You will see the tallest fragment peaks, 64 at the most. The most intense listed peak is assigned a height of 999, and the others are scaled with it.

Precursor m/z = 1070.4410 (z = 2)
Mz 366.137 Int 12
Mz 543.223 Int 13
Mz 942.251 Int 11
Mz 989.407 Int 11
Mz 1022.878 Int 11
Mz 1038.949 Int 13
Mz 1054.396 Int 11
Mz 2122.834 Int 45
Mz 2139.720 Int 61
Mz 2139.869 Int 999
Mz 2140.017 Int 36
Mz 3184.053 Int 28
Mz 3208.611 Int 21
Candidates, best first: {"YHQNC[+57.0215]ALDEGSGWWM[+15.9949]NR": "60%"}
Precursor neutral mass: 2138.867 Da
Ion assignments: 543.223 is b4 | 2139.869 is p

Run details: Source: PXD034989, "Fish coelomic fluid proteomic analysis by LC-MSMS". Proteins were cut into peptides with trypsin. The instrument used was timsTOF Pro.